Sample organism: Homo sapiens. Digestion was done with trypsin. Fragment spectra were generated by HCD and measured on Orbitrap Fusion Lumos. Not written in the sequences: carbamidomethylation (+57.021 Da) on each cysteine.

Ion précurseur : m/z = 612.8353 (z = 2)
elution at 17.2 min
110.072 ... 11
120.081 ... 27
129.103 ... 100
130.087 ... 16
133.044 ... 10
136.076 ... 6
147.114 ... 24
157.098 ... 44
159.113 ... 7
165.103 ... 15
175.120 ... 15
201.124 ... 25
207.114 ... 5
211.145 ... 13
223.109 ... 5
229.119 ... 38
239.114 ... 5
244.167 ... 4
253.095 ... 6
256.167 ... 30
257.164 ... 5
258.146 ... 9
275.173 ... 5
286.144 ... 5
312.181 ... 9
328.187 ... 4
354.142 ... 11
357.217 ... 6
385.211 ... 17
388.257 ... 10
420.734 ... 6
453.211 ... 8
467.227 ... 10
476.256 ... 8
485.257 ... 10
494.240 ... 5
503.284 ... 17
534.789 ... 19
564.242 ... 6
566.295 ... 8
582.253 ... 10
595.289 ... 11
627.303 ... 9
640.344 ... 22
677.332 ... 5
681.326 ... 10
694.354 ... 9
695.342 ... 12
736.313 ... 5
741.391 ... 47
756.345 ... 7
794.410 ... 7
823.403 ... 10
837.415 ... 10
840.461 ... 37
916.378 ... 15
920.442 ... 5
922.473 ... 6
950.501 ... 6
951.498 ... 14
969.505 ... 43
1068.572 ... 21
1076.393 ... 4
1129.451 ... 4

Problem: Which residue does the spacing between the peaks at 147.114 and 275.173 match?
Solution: The spacing comes out at 128.059. That corresponds to glutamine (Q), residue mass 128.059.

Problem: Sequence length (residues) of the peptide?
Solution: Number of residues: 11.

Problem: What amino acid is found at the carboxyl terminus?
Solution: The residue is lysine (K).

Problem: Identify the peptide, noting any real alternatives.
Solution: GVVEVTHDLQK (secure, 99%)

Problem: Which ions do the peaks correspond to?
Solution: a2 (129.103), y6 (741.391), b2 (157.098), y8 (969.505), int. VE (229.119), y7 (840.461), b3 (256.167), int. VT (201.124), y1 (147.114), y5 (640.344), y9 (1068.572), y9++ (534.789), y4 (503.284), b4 (385.211), y1-NH3 (130.087), y8-H2O (951.498), int. THD (354.142), immonium H (110.072), y8++ (485.257), b8 (837.415), y3 (388.257), int. EVTH (467.227), y2-NH3 (258.146), y8-H2O++ (476.256), int. VTHD (453.211), y7++ (420.734), int. HD (253.095), b9 (950.501), a4 (357.217), y2-H2O (257.164), y2 (275.173), int. TH (239.114), int. HDLQ (494.240), int. VVE (328.187)

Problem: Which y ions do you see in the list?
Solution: y1, y2, y3, y4, y5, y6, y7, y8 and y9.

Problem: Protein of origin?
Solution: Serpin H1 (SERPINH1, P50454), residues 309 to 319.

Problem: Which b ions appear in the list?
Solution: b2, b3, b4, b8 and b9.

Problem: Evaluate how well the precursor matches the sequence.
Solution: Error +4.1 ppm vs. calculated m/z 612.8328.